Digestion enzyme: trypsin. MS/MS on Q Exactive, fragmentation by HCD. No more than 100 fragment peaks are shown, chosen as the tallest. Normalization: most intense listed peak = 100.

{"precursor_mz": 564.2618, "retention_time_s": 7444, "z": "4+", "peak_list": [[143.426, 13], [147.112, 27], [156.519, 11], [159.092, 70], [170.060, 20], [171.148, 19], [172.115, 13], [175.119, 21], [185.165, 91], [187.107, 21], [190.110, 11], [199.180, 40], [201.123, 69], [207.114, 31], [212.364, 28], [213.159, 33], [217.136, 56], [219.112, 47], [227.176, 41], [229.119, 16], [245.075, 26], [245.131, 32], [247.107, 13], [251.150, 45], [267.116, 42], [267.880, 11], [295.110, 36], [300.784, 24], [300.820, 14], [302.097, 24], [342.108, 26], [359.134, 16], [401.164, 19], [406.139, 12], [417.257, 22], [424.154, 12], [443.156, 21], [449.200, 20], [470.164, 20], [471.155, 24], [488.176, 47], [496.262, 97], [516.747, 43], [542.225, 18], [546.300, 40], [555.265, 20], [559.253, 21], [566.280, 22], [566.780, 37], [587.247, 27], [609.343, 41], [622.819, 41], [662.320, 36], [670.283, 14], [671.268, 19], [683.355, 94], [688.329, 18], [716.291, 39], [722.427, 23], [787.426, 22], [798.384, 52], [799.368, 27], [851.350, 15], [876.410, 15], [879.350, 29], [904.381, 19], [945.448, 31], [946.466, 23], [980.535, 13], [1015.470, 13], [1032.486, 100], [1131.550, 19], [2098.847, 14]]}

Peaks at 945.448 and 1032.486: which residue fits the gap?
Taking the difference yields 87.038, in agreement with serine (S), residue mass 87.032.

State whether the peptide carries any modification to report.
Negative.

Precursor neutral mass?
That works out to 2253.018 Da: (m/z − 1.00728) × 4.

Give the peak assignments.
147.112 (y1+); 417.257 (y3+); 546.300 (y4+); 683.355 (y5+); 798.384 (y6+); 945.448 (y7+); 1032.486 (y8+); 516.747 (y8++); 1131.550 (y9+); 566.280 (y9++); 622.819 (y10++); 359.134 (b3+); 488.176 (b4+); 587.247 (b5+); 716.291 (b6+); 879.350 (b7+); 1015.470 (y8-NH3+); 470.164 (b4-H2O+); 559.253 (a5+); 851.350 (a7+); 302.097 (internal GDE); 401.164 (internal GDEV); 406.139 (internal EYM-H2O); 424.154 (internal EYM); 449.200 (internal VSFD); 159.092 (immonium W)

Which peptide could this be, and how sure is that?
WGDEVEYMLVSFDHENRK
Probability correct: 0.99
Other candidates: n/a